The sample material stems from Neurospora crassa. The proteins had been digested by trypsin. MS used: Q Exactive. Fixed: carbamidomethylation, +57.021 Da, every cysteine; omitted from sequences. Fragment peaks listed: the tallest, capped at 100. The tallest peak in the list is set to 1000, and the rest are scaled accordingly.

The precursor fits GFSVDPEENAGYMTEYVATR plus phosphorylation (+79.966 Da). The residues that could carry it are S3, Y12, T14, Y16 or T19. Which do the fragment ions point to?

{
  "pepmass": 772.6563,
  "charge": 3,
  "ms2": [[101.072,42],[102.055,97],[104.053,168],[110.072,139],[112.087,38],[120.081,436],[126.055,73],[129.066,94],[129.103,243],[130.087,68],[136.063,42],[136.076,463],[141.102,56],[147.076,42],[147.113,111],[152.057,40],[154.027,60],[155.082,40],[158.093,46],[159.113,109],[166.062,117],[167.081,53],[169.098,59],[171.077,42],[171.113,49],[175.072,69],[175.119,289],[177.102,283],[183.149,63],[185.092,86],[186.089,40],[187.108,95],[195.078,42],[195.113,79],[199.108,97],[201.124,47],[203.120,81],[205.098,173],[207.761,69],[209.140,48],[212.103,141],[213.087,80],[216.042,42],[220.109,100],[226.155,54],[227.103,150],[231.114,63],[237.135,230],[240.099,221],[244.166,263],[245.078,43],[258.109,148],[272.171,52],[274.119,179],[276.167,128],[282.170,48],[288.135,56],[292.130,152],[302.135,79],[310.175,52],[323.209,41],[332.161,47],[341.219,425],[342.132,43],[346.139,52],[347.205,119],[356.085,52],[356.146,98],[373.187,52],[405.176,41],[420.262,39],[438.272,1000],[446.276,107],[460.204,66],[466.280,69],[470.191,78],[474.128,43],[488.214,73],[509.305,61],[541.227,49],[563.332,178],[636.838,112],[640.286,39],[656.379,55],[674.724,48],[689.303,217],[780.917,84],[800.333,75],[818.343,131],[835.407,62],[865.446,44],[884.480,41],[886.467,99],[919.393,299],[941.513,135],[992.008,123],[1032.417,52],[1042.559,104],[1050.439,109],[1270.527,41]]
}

The modification sits at Y16, so the peptide is GFSVDPEENAGYMTEY(+79.97)VATR. Take y5+ at 689.303 and y6+ at 818.343: this evidence fits Y16 and not T14. The evidence from y2+ at 276.167, y3+ at 347.205 and y4+ at 446.276 fits Y16 and not T19. For y5+ at 689.303, y6+ at 818.343 and y7+ at 919.393, Y16 gives a match and placement on Y12 gives none.

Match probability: 99%
Ions assigned: immonium E = 102.055; immonium M = 104.053; immonium R-NH3 = 112.087; immonium F = 120.081; immonium Y = 136.076; y1-NH3+ = 158.093; y1+ = 175.119; a2+ = 177.102; b2+ = 205.098; immonium Y(ph) = 216.042; b3-H2O+ = 274.119; y2+ = 276.167; b3+ = 292.130; int SVD = 302.135; int DPE = 342.132; y3+ = 347.205; int PEE = 356.146; b4-H2O+ = 373.187; y4+ = 446.276; y7++ = 460.204; int PEEN = 470.191; int TEY(+79.97) = 474.128; b5-H2O+ = 488.214; int PEENA = 541.227; y5+ = 689.303; y6-H2O+ = 800.333; y6+ = 818.343; y7+ = 919.393; y8-H2O+ = 1032.417; y8+ = 1050.439; y10+ = 1270.527